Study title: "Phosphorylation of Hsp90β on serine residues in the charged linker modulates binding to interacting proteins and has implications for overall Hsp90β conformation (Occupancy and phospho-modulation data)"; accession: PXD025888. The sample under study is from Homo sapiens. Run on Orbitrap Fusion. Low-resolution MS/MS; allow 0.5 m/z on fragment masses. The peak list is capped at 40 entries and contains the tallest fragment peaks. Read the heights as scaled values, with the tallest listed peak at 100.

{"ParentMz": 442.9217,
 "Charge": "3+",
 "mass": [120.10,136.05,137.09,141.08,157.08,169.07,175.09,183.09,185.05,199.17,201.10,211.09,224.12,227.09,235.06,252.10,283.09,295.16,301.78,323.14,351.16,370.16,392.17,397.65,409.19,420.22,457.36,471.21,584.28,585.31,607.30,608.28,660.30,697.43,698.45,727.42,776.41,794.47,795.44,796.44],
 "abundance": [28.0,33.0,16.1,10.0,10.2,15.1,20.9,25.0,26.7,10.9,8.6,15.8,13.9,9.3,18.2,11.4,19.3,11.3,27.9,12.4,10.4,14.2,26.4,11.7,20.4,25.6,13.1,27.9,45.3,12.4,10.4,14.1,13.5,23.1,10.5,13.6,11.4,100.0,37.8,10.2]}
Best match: LPANHPLLTGQR[Label:13C(6)15N(4)]
Probability correct: 99%
Close rivals: -
PTMs: a heavy SILAC label on R12
Elemental formula: C52[13C]6H97N15[15N]4O16
Precursor mass error: -0.8 ppm
Intensity explained: 50%
Cleavages seen: 9 of 11
Protein match: V-type proton ATPase catalytic subunit A (ATP6V1A, P38606)
Location: 221-232
Measured neutral mass: 1325.743 Da
Order taken from the database: A3-H5
Matched peaks: 157.08 (y2++) | 183.09 (a2) | 185.05 (y1) | 211.09 (b2) | 295.16 (y2-H2O) | 370.16 (y3) | 397.65 (y7++) | 457.36 (y8-H2O++) | 471.21 (y4) | 584.28 (y5) | 585.31 (y5 iso1) | 607.30 (y11++) | 697.43 (y6) | 698.45 (y6 iso1) | 794.47 (y7) | 795.44 (y7 iso1)